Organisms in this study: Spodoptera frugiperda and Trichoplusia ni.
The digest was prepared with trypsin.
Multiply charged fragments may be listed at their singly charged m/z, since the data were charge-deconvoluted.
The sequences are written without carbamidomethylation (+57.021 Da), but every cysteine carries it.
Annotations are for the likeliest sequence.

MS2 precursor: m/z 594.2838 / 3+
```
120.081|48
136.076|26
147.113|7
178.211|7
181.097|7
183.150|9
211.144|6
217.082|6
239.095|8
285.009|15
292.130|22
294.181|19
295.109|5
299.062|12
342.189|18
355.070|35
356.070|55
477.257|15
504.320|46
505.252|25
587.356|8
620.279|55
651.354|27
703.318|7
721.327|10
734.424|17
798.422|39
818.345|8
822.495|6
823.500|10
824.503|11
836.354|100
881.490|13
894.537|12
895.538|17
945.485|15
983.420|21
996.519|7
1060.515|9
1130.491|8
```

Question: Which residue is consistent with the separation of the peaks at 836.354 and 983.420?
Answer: The gap amounts to 147.066; the matching residue is phenylalanine (F) at residue mass 147.068.

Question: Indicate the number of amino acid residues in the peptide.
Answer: 14 residues.

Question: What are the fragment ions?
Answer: [(147.113, "y1+ +K"), (294.181, "y2+ +F"), (504.320, "y4+ +PI"), (651.354, "y5+ +M(+15.99)"), (798.422, "y6+ +F"), (945.485, "y7+ +F"), (1060.515, "y8+ +D"), (342.189, "b3+ +RAN"), (505.252, "b4+ +Y"), (620.279, "b5+ +D"), (721.327, "b6+ +T"), (836.354, "b7+ +D"), (983.420, "b8+ +F"), (1130.491, "b9+ +F"), (587.356, "y5-CH4SO+"), (734.424, "y6-CH4SO+"), (881.490, "y7-CH4SO+"), (996.519, "y8-CH4SO+"), (703.318, "b6-H2O+"), (818.345, "b7-H2O+"), (477.257, "a4+"), (183.150, "internal-PI-CO"), (211.144, "internal-PI"), (217.082, "internal-DT"), (295.109, "internal-FM(+15.99)"), (120.081, "imm(F)"), (136.076, "imm(Y)")]

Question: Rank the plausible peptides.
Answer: RANYDTDFFM(+15.99)PIFK
Certainty: confident
Other contenders: none found

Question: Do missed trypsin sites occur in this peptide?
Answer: After R1; 1 in total.

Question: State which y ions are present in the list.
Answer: y1, y2, y4, y5, y6, y7 and y8.